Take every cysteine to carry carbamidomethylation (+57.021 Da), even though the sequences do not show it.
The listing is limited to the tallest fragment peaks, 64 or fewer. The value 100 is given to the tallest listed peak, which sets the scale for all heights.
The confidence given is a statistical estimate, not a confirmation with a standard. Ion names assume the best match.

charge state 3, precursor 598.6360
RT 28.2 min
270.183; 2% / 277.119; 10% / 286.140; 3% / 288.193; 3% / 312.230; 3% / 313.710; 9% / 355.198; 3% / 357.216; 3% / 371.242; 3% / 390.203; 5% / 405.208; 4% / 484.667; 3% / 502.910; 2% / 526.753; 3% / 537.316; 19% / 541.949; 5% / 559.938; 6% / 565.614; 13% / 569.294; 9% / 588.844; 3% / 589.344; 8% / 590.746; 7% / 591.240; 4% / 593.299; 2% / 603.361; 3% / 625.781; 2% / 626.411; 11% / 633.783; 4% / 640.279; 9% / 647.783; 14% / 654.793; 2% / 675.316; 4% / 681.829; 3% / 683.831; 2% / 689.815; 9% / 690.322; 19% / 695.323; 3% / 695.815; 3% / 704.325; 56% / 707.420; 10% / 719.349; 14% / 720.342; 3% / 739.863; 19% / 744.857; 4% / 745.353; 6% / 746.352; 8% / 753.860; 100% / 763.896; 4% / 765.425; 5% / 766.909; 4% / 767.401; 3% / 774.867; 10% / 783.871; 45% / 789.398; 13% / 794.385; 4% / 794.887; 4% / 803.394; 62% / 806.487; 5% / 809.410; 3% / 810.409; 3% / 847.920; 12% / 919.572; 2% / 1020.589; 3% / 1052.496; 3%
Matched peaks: y3 288.193, y8 809.410, y10 1052.496, y16(2+) 847.920, y16(3+) 565.614, b3 357.216, b12(2+) 647.783, b13(2+) 704.325, b14(2+) 753.860, b15(2+) 803.394, y3-H2O 270.183, b13-H2O(2+) 695.323, b13-NH3(2+) 695.815, b14-H2O(2+) 744.857, b14-NH3(2+) 745.353, b15-H2O(2+) 794.385, b15-NH3(2+) 794.887, internal-VLV 312.230
Putative peptide: VKEAQSVNEGDVLVVLG and a calcium ion in place of two protons (+37.947 Da), position not fixed by the fragments
Certainty: probable
Observed mass: 1792.886 Da

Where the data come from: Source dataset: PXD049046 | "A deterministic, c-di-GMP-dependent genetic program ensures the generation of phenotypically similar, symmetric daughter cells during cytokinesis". Organism of origin: Myxococcus xanthus. Sample conditions: material: cells; treatment: biotin 100 µM and cephalexin 35 µg/ml; time: 4 h; medium: 1% CTT liquid medium; extract: streptavidin enrichment of biotinylated proteins, on-bead tryptic digest. Digestion: trypsin. Instrument: Orbitrap Exploris 480, HCD.